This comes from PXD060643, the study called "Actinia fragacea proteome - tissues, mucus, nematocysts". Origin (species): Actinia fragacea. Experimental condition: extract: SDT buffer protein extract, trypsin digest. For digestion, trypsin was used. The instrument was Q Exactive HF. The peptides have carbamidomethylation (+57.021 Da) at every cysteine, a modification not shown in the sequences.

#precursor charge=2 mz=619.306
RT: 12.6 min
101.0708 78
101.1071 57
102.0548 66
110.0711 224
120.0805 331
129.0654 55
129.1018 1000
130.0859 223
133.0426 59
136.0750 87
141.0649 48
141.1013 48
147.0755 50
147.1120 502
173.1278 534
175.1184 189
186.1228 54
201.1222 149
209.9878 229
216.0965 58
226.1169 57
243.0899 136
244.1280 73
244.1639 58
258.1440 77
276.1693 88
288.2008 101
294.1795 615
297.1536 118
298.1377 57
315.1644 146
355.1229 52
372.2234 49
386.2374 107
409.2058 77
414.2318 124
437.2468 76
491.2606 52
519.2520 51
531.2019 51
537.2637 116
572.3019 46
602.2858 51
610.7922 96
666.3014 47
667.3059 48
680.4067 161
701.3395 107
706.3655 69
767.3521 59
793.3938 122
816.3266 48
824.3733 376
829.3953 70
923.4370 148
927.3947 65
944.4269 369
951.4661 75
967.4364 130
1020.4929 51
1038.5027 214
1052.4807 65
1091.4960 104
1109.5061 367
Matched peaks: 147.11 -> y1; 294.18 -> y2; 409.21 -> y3; 537.26 -> y4; 666.30 -> y5; 767.35 -> y6; 824.37 -> y7; 923.44 -> y8; 1052.48 -> y9; 1109.51 -> y10; 186.12 -> b2; 315.16 -> b3; 414.23 -> b4; 572.30 -> b6; 701.34 -> b7; 829.40 -> b8; 944.43 -> b9; 1091.50 -> b10; 129.10 -> y1-H2O; 130.09 -> y1-NH3; 276.17 -> y2-H2O; 519.25 -> y4-H2O; 297.15 -> b3-H2O; 298.14 -> b3-NH3; 927.39 -> b9-NH3; 101.11 -> a1; 386.24 -> a4; 610.79 -> parent-NH3(2+); 258.14 -> internal-VGT; 101.07 -> immonium Q; 102.05 -> immonium E; 120.08 -> immonium F
Peptide candidates:
- KGEVGTEQDFK | confident
PTMs: none
Formula: C53H84N14O20
Theoretical neutral mass: 1236.5986 Da
Cleavages seen: 10 of 10
Residues whose order the peaks leave open: none